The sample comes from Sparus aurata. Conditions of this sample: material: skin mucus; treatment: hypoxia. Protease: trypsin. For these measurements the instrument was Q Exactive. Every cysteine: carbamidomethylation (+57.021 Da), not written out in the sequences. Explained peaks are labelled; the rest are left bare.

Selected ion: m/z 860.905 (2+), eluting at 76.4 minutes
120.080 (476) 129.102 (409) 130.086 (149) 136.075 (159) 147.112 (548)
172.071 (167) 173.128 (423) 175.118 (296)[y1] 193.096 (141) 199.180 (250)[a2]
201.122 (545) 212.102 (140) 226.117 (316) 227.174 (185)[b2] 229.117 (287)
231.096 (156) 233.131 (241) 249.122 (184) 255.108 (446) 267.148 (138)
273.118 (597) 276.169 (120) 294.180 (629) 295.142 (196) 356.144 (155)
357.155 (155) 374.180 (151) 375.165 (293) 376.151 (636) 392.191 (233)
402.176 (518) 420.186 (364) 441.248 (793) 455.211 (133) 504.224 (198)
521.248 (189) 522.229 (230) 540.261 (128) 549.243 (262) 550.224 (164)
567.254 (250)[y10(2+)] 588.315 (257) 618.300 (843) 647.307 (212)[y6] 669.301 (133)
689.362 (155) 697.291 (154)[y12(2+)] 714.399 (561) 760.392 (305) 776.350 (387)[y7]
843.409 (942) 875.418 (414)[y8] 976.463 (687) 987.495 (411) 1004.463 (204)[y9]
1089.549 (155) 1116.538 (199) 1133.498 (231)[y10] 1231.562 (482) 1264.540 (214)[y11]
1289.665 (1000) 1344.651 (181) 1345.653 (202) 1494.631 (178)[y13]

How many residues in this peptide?
Residue count: 15.

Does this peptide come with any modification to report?
Modifications to report: none.

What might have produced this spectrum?
  LITEMEEVESNEAAR (0.99)

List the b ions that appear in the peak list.
b2.